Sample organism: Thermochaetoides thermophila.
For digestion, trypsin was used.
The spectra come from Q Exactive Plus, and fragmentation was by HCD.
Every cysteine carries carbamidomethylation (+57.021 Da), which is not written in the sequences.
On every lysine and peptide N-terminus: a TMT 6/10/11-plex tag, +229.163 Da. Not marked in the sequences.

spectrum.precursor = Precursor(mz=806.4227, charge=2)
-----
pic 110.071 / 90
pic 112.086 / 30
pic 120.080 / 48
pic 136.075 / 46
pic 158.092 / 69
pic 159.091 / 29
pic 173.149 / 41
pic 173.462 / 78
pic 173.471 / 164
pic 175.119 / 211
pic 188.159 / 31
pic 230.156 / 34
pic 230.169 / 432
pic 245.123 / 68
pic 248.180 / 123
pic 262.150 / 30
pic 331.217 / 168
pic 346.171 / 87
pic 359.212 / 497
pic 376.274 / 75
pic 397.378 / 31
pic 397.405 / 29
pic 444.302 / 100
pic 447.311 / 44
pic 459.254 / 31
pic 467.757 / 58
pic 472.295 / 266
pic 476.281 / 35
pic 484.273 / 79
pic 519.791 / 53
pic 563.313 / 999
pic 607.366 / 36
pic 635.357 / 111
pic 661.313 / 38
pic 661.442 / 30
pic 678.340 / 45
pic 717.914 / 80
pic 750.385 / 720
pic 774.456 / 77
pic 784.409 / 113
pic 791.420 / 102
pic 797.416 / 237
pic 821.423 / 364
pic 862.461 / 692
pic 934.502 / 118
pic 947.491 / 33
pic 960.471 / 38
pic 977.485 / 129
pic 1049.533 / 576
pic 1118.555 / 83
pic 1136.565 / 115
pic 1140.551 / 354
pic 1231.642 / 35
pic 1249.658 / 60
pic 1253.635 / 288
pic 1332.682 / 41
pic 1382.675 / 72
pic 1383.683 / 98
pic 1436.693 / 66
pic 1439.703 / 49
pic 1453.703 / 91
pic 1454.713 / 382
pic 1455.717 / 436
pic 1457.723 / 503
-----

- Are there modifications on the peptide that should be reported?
  No.

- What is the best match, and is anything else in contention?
  EIYDALDSLTSR [almost certain]

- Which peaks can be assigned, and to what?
  175.119 y1, 262.150 y2, 476.281 y4, 563.313 y5, 678.340 y6, 791.420 y7, 862.461 y8, 977.485 y9, 1140.551 y10, 1253.635 y11, 359.212 b1, 472.295 b2, 635.357 b3, 750.385 b4, 821.423 b5, 934.502 b6, 1049.533 b7, 1136.565 b8, 1249.658 b9, 158.092 y1-NH3, 245.123 y2-NH3, 346.171 y3-NH3, 459.254 y4-NH3, 661.313 y6-NH3, 1118.555 b8-H2O, 1231.642 b9-H2O, 1332.682 b10-H2O, 331.217 a1, 444.302 a2, 607.366 a3, 797.416 p-H2O^2+, 112.086 R-NH3 immonium, 136.075 Y immonium, 230.169 cleaved tag

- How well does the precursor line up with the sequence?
  The theoretical value, m/z 806.4250, yields a relative error of -2.9 ppm.

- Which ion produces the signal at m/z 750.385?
  The m/z 750.385 peak is b4, meaning the first 4 residues (EIYD), charge 1+.